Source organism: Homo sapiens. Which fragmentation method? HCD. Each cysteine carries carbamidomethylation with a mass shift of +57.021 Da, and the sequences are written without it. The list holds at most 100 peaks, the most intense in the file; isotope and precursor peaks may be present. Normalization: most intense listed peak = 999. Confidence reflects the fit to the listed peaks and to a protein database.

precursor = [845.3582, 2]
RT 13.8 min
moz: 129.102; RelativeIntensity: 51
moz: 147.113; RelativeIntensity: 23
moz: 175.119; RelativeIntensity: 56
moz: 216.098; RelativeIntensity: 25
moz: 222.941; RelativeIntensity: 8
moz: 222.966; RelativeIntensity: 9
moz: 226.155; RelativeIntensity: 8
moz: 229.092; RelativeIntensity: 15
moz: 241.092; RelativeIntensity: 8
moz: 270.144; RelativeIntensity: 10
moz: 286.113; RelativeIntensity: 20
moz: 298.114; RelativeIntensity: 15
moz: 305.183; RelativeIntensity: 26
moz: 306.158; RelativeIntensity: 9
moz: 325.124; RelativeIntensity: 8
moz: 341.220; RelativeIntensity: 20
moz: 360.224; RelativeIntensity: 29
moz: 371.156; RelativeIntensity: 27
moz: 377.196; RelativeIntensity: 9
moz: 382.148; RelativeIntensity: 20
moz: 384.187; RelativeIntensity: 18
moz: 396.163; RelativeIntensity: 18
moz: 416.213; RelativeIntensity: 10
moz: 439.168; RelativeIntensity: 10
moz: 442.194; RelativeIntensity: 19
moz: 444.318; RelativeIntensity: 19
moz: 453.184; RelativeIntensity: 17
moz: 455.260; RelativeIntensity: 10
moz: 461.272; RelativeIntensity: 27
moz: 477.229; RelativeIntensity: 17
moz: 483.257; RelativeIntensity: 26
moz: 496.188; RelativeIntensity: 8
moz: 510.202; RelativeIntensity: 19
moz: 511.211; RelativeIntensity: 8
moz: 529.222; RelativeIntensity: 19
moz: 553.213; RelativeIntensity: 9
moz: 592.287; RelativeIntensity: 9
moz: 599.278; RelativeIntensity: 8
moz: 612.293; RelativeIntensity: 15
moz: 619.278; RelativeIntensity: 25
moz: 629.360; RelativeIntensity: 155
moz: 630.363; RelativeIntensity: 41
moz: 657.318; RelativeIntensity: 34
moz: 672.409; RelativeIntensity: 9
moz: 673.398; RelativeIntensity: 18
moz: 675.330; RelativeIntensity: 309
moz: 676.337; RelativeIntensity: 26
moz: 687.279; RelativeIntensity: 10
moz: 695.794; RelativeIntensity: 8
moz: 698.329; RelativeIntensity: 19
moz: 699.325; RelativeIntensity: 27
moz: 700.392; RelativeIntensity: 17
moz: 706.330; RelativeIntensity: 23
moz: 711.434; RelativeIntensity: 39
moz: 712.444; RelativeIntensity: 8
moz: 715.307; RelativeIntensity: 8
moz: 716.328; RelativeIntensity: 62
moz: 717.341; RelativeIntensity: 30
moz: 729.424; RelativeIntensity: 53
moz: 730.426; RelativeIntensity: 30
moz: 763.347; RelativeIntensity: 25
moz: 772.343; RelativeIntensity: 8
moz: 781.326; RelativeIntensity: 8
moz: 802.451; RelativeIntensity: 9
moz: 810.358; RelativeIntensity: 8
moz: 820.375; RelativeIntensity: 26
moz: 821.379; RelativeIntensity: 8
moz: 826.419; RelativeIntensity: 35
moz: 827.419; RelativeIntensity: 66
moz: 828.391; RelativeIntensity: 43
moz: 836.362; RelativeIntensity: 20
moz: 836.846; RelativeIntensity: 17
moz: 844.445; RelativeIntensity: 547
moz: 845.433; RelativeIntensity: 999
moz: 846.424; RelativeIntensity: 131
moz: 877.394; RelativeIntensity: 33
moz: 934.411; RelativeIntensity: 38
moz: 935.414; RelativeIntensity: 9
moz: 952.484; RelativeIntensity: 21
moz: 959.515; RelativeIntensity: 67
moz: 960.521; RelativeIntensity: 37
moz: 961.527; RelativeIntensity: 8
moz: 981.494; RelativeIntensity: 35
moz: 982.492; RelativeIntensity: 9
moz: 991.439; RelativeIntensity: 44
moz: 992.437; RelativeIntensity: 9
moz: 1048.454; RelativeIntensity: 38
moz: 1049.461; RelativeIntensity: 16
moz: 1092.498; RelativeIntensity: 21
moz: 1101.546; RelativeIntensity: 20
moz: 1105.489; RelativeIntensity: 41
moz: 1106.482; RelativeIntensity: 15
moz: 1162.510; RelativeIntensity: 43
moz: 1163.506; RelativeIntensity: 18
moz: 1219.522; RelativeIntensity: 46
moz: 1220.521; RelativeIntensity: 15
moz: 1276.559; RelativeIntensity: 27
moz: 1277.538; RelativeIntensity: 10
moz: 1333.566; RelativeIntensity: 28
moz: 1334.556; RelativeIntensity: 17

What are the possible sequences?
#1 AGGGGGGGGGGGGGGGGGGGGTAMR: 99%

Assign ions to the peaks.
y1+ at 175.119, int(GGT) at 216.098, int(GGGG) at 229.092, y2+ at 306.158, y3+ at 377.196, b7-H2O+ at 396.163, b8-H2O+ at 453.184, b9-H2O+ at 510.202, y6+ at 592.287, y20-NH3++ at 687.279, y20++ at 695.794, y8+ at 706.330, y21-H2O++ at 715.307, y9+ at 763.347, y23++ at 781.326, y10+ at 820.375, y10+ isotope at 821.379, p-H2O++ at 836.362, p-NH3++ at 836.846, y11+ at 877.394, y12+ at 934.411, y12+ isotope at 935.414, y13+ at 991.439, y13+ isotope at 992.437, y14+ at 1048.454, y14+ isotope at 1049.461, y15+ at 1105.489, y16+ at 1162.510, y16+ isotope at 1163.506, y17+ at 1219.522, y17+ isotope at 1220.521, y18+ at 1276.559, y19+ at 1333.566

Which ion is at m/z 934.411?
The m/z 934.411 peak is y12+, meaning the last 12 residues (GGGGGGGGTAMR), charge 1+.

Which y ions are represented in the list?
y1, y2, y3, y6, y8, y9, y10, y11, y12, y13, y14, y15, y16, y17, y18, y19, y20 and y23.

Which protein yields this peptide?
Calpain small subunit 1 (CAPNS1, P04632), residues 36 to 60.

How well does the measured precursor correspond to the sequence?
-0.9 ppm, based on a calculated m/z of 845.3589.